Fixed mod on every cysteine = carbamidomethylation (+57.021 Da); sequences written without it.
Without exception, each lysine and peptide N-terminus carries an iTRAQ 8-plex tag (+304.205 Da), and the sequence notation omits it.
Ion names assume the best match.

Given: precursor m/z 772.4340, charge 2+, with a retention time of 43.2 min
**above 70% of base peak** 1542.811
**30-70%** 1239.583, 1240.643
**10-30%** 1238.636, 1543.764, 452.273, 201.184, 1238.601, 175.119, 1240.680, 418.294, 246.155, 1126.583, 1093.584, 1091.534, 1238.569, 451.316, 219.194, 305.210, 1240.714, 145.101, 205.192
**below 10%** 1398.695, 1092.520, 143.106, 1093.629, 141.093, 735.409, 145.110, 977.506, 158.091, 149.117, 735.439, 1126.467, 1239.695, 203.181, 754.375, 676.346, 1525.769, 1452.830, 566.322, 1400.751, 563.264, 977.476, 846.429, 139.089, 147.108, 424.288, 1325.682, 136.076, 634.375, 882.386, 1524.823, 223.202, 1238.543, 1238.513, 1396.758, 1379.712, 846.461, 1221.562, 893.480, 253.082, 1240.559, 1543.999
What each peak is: 175.12 -> y1 +R, 735.41 -> y6, 1126.58 -> y9 +YLD, 418.29 -> b1 +I, 158.09 -> y1-NH3, 136.08 -> imm(Y), 305.21 -> cleaved tag
Call: IYLDTAQIFR, probability 90%
Precursor mass error: -11.5 ppm
Intensity explained: 12%
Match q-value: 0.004
Measured neutral mass: 1542.853 Da

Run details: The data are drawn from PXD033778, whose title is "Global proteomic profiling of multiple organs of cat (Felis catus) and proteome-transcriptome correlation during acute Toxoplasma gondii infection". Taxonomy: Felis catus. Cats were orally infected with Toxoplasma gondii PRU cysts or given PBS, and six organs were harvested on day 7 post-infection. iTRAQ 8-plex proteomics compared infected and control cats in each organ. Recorded for this sample: time: 7 days post-infection. Digestion protease: trypsin. Acquisition instrument: TripleTOF 5600.